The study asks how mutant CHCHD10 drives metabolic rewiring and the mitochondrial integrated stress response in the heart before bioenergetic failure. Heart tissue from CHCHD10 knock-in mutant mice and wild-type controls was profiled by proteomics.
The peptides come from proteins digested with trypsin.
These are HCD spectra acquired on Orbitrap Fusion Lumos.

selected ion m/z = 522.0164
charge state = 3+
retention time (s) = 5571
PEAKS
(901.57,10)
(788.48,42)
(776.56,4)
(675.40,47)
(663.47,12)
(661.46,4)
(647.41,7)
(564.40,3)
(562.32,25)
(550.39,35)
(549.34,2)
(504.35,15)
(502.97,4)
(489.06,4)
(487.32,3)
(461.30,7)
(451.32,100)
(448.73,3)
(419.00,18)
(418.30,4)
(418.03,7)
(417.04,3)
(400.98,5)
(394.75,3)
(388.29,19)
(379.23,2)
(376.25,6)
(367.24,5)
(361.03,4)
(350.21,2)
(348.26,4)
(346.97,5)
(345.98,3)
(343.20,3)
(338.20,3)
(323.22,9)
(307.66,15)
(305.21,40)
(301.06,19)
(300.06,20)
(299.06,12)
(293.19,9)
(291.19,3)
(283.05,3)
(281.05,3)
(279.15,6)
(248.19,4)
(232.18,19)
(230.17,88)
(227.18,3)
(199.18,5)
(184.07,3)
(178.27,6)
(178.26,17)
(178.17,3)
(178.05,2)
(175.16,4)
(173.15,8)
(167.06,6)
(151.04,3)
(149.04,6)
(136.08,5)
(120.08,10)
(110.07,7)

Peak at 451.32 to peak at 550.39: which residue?
Between the peaks lies a gap of 99.07, matching valine (V), for which the residue mass is 99.07.

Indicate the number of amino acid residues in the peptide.
9 residues in total.

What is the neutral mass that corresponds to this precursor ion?
The calculation (m/z − 1.00728) × 3 returns 1563.027 Da.

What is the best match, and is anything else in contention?
(+304.21)-AEGILLLVK(+304.21) (99%)

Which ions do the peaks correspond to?
intact tag = 305.21, a1 = 348.26, b1 = 376.25, y1 = 451.32, y2 = 550.39, b3 = 562.32, a4 = 647.41, y3 = 663.47, b4 = 675.40, y4 = 776.56, b5 = 788.48, b6 = 901.57

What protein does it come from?
Protein mono-ADP-ribosyltransferase PARP4 (Parp4, E9PYK3), residues 290 to 298.

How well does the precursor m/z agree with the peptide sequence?
Calc. m/z 522.0158, error +1.1 ppm.

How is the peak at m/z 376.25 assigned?
The ion observed at m/z 376.25 is b1. It represents the first residue (A), charge 1+.

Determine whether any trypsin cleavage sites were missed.
There are none.